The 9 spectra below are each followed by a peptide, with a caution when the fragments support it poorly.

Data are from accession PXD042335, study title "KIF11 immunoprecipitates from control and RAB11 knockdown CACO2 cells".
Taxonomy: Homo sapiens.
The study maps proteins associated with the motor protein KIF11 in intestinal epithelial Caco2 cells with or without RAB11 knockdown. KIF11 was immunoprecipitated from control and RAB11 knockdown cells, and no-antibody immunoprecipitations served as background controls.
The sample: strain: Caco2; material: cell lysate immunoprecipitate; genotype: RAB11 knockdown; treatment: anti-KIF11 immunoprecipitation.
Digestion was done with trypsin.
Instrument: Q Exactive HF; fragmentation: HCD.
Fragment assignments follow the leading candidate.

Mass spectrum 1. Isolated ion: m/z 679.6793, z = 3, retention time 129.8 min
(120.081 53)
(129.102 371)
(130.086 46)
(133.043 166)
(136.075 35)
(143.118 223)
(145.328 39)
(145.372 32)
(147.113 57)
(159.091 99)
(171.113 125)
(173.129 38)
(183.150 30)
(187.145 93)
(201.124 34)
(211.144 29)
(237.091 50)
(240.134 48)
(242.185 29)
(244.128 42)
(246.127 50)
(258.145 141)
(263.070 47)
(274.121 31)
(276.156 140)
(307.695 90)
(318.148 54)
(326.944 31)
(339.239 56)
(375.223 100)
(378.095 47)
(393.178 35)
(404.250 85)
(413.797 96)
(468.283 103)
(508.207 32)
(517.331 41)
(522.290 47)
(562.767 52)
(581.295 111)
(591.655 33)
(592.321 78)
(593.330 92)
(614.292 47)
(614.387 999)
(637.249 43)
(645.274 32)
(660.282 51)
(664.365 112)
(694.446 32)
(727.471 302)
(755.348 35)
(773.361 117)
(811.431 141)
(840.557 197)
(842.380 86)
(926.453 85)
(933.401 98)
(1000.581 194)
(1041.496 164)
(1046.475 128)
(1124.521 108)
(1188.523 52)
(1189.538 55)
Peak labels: 129.102 y1-18; 130.086 y1-17; 133.043 immonium C(cam); 147.113 y1; 237.091 a2; 258.145 y2-18; 276.156 y2; 307.695 y5^2; 339.239 internal PLK; 393.178 b3; 404.250 y3; 468.283 internal PLKE; 508.207 b4; 517.331 y4; 591.655 y15^3; 614.387 y5; 637.249 b5; 727.471 y6; 840.557 y7; 1000.581 y8
Best candidate: C[+47.9847]IKDEETGLC[+57.0215]LLPLKEK - very likely, 85%; alternatively anything else - long shot, 15%
Backbone bonds with an ion: 12 of 16
Protein: Desmoplakin (DSP, P15924)

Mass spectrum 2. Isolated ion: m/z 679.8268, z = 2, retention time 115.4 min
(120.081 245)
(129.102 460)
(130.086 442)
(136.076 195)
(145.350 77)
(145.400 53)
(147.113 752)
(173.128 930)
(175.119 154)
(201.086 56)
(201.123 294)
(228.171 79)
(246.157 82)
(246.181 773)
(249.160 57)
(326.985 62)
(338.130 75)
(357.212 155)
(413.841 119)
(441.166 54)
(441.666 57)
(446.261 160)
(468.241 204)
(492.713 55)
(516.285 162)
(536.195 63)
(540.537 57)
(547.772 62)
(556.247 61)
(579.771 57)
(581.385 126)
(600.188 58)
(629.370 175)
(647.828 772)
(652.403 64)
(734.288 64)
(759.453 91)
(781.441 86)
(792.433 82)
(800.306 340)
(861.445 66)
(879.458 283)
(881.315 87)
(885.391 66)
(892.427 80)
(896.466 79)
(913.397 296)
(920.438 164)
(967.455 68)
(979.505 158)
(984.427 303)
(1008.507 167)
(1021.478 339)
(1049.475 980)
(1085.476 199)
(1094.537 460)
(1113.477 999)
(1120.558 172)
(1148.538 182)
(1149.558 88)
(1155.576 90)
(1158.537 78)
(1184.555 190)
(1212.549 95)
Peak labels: 129.102 y1-18; 130.086 y1-17; 147.113 y1; 173.128 a2; 201.086 internal AE; 201.123 b2; 228.171 y2-18; 246.181 y2; 338.130 b3; 357.212 y3-18; 446.261 y4; 536.195 b5-64; 547.772 y10-64^2; 579.771 y10^2; 600.188 b5; 647.828 parent-64^2; 759.453 y7; 800.306 b7; 913.397 b8; 920.438 b9-64; 984.427 b9; 1049.475 b10-64; 1085.476 a10; 1094.537 y10-64; 1113.477 b10; 1148.538 b11-64; 1158.537 y10; 1184.555 a11; 1212.549 b11
Best candidate: SLDM[+15.9949]DSIIAEVK with a sodium ion in place of a proton (+21.982 Da); the site is not settled - very likely, 90%
Protein: Keratin, type II cytoskeletal 8 (KRT8, P05787)

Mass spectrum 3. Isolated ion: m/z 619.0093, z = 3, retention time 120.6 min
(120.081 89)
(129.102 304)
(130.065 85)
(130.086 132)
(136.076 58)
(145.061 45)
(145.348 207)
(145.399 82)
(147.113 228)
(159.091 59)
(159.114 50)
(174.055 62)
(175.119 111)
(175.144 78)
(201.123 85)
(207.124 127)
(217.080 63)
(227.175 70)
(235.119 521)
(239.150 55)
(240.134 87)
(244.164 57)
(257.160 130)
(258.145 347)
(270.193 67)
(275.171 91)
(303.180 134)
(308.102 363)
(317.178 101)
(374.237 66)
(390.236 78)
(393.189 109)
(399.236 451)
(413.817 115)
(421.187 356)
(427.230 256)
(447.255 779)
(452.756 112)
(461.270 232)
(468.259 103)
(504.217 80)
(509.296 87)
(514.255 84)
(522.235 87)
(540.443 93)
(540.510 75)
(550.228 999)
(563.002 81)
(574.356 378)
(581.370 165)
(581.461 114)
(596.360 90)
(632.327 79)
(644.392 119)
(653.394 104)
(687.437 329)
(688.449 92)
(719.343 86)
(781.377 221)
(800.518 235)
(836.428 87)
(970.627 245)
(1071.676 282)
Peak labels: 129.102 y1-18; 130.086 y1-17; 147.113 y1; 201.123 internal LS; 207.124 internal PH-28; 227.175 internal LL; 235.119 internal PH; 257.160 y2-18; 258.145 y2-17; 270.193 internal RI; 275.171 y2; 308.102 b2; 374.237 y3; 393.189 a3; 399.236 internal RIE; 421.187 b3; 461.270 y4; 522.235 a4; 550.228 b4; 574.356 y5; 596.360 y11-17^2; 632.327 b11-18^2; 644.392 y12-18^2; 653.394 y12^2; 687.437 y6; 800.518 y7; 970.627 y9; 1071.676 y10
Best candidate: C[+47.9847]RIEPHTGLLLLSVQK - very likely, 90%
Backbone bonds with an ion: 12 of 15
Protein: Desmoplakin (DSP, P15924)

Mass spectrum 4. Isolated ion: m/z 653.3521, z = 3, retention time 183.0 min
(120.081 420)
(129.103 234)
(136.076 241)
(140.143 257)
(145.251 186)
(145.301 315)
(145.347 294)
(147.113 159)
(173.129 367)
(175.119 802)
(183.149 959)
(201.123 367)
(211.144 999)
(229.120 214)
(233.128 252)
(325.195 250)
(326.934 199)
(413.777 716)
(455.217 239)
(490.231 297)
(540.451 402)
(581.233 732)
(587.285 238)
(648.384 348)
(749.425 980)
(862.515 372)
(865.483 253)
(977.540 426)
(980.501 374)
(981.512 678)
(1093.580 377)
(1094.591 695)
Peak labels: 120.081 immonium F; 173.129 a2; 175.119 y1; 201.123 b2; 490.231 b4; 587.285 b5; 648.384 y5; 749.425 y6; 862.515 y7; 977.540 y8; 981.512 b9
Best candidate: VTW[+31.9898]APPPSIDLTNFLVR - very likely, 85%; alternatively anything else - long shot, 15%
Backbone bonds with an ion: 8 of 16
Protein: Fibronectin (FN1, P02751)

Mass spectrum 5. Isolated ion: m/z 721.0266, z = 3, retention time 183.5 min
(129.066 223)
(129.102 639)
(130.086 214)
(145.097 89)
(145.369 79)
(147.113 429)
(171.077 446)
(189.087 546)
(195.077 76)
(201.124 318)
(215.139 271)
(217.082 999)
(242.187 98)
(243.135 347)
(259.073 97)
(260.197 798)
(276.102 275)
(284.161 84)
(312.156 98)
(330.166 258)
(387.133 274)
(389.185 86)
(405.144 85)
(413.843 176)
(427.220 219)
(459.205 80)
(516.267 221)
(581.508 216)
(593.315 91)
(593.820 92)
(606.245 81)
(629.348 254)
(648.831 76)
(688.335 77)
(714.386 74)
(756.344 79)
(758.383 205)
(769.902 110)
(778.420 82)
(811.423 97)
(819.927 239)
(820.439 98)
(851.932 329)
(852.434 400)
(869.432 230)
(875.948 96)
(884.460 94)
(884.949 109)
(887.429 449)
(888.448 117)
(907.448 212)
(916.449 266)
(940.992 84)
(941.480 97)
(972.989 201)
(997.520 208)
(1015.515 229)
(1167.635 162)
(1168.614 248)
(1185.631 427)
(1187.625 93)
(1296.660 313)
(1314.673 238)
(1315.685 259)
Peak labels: 129.102 y1-18; 130.086 y1-17; 147.113 y1; 189.087 a2; 215.139 internal LE-28; 217.082 b2; 243.135 internal LE; 260.197 y2; 276.102 internal M[+15.9949]Q; 312.156 b3-18; 330.166 b3; 387.133 internal EM[+15.9949]Q-18; 389.185 internal M[+15.9949]QI; 405.144 internal EM[+15.9949]Q; 459.205 b4; 593.315 y10^2; 593.820 y10^2 iso1; 606.245 b5; 648.831 y11-18^2; 714.386 y12^2; 769.902 y13-17^2; 778.420 y13^2; 851.932 y14^2; 852.434 y14^2 iso1; 869.432 y7-18; 884.460 y15-64^2; 887.429 y7; 907.448 y15-18^2; 916.449 y15^2; 940.992 y16-64^2; 972.989 y16^2; 997.520 y8-18; 1167.635 y10-18; 1168.614 y10-17; 1185.631 y10; 1296.660 y11-18; 1314.673 y11; 1315.685 y11 iso1
Best candidate: TDLEM[+15.9949]QIEGLKEELAYLK, carrying a sodium ion in place of a proton (+21.982 Da) at an undetermined site - very likely, 90%
Protein: Keratin, type I cytoskeletal 19 (KRT19, P08727)

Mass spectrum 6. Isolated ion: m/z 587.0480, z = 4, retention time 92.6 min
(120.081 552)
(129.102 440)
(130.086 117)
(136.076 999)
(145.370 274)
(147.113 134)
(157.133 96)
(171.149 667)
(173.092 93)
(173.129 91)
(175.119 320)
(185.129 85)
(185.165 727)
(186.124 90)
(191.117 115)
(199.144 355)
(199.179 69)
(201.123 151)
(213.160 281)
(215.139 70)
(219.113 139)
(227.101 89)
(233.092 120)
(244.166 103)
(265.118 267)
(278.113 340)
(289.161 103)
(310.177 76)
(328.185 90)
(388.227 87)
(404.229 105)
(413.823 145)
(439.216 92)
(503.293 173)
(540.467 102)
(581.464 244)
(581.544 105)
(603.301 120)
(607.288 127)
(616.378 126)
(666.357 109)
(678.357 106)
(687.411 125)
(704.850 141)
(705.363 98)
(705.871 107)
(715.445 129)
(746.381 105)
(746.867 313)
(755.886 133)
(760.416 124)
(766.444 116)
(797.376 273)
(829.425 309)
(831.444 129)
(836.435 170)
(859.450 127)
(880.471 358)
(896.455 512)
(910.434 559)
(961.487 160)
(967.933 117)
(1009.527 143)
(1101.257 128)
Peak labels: 129.102 y1-18; 130.086 y1-17; 136.076 immonium Y; 147.113 y1; 171.149 a2; 199.144 b2; 328.185 internal IVD; 607.288 y15^3; 666.357 y5; 746.867 y12^2; 797.376 y13^2; 829.425 y6; 910.434 y15^2; 967.933 y16^2
Best candidate: VVIVDPETGKEM[+31.9898]SVYEAYRK - toss-up, 40%; alternatively anything else - toss-up, 60%

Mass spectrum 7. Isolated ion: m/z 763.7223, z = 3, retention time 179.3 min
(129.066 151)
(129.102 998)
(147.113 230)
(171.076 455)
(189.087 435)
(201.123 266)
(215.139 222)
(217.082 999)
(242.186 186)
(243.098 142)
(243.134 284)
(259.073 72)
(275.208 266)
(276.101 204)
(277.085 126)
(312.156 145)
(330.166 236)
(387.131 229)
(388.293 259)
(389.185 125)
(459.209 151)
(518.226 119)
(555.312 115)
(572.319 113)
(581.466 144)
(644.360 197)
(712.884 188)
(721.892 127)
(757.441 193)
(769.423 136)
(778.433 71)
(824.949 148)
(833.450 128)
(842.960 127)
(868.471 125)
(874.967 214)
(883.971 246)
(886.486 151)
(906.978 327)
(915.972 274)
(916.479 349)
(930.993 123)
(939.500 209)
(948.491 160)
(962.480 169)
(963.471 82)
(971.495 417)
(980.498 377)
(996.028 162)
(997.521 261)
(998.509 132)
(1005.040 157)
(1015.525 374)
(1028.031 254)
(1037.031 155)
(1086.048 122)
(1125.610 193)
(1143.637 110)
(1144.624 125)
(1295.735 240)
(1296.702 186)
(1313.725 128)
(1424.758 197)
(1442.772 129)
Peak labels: 129.102 y1-18; 147.113 y1; 189.087 a2; 215.139 internal LE-28; 217.082 b2; 242.186 internal LK; 243.134 internal LE; 259.073 internal EM[+15.9949]-18; 275.208 y2; 276.101 internal M[+15.9949]Q; 277.085 internal EM[+15.9949]; 312.156 b3-18; 330.166 b3; 388.293 y3; 389.185 internal M[+15.9949]QI; 459.209 b4; 518.226 internal LEM[+15.9949]Q; 572.319 y9^2; 712.884 y12-18^2; 721.892 y12^2; 769.423 y13-18^2; 778.433 y13^2; 833.450 y14-18^2; 868.471 y7-18; 886.486 y7; 906.978 y15-18^2; 915.972 y15^2; 916.479 y15^2 iso1; 971.495 y16-18^2; 980.498 y16^2; 997.521 y8-18; 998.509 y8-17; 1005.040 y17-64^2; 1015.525 y8; 1028.031 y17-18^2; 1037.031 y17^2; 1086.048 y18-17^2; 1125.610 y9-18; 1143.637 y9; 1295.735 y11-18; 1296.702 y11-17; 1313.725 y11; 1424.758 y12-18; 1442.772 y12
Best candidate: TDLEM[+15.9949]QIEGLKEELAYLKK plus a sodium ion in place of a proton (+21.982 Da), site not determined - very likely, 90%
Protein: Keratin, type I cytoskeletal 19 (KRT19, P08727)

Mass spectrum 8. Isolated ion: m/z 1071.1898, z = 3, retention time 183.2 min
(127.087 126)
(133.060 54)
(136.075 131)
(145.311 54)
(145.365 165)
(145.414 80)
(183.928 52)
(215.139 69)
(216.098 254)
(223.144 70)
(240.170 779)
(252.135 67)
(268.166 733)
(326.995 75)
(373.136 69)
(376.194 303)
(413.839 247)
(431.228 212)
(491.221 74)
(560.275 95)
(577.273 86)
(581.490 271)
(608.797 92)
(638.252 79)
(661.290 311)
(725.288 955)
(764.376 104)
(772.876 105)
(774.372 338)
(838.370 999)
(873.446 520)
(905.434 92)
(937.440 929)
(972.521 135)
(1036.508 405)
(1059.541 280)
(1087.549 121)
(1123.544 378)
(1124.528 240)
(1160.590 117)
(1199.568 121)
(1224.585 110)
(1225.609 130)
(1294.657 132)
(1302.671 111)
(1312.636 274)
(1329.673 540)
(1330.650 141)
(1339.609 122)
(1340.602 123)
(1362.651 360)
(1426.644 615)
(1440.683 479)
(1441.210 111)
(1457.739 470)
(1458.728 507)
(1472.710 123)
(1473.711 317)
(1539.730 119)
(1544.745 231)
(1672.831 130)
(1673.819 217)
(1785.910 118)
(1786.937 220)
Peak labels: 127.087 a1; 136.075 immonium Y; 216.098 internal QS; 240.170 a2; 268.166 b2; 376.194 y3; 431.228 b3; 491.221 y4; 560.275 b4; 608.797 b9^2; 638.252 y5; 661.290 y6-64; 725.288 y6; 764.376 b12-17^2; 772.876 b12^2; 774.372 y7-64; 838.370 y7; 873.446 y8-64; 937.440 y8; 1036.508 y9; 1059.541 a8; 1087.549 b8; 1123.544 y10; 1160.590 y11-64; 1199.568 b9-17; 1224.585 y11; 1312.636 b10-17; 1329.673 b10; 1339.609 y12; 1340.602 y12 iso1; 1362.651 y13-64; 1426.644 y13; 1440.683 b11-17; 1457.739 b11; 1472.710 y25^2; 1539.730 y14; 1544.745 b12; 1672.831 b13; 1785.910 b14
Best candidate: [+26.0157]-QLYEEEIRELQSQISDTSVVLSM[+15.9949]DNSR - very likely, 90%
Backbone bonds with an ion: 20 of 26
Protein: Keratin, type II cytoskeletal 8 (KRT8, P05787)

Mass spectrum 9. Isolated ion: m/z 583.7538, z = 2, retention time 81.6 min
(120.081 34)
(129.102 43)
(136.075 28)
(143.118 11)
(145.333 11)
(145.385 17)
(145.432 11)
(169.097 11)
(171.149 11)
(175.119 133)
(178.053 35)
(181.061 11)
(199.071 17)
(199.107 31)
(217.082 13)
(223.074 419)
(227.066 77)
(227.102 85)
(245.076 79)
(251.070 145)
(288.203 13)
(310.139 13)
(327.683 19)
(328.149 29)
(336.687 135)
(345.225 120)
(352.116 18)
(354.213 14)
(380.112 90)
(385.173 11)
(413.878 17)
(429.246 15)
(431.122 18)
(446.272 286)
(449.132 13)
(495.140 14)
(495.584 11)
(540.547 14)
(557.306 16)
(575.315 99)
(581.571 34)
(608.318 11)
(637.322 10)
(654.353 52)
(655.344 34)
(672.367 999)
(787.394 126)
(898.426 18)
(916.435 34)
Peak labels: 175.119 y1; 199.107 internal PE-28; 217.082 internal ED-28; 223.074 a2; 227.066 internal ED-18; 227.102 internal PE; 245.076 internal ED; 251.070 b2; 288.203 y2; 310.139 internal PET-18; 327.683 y6-18^2; 328.149 internal PET; 336.687 y6^2; 345.225 y3; 352.116 a3; 380.112 b3; 385.173 internal PETG; 429.246 y4-17; 446.272 y4; 495.140 b4; 557.306 y5-18; 575.315 y5; 654.353 y6-18; 655.344 y6-17; 672.367 y6; 787.394 y7; 898.426 y8-18; 916.435 y8
Best candidate: C[+47.9847]VEDPETGLR - very likely, 85%; alternatively anything else - long shot, 15%
Backbone bonds with an ion: 8 of 9
Protein: Plectin (PLEC, Q15149)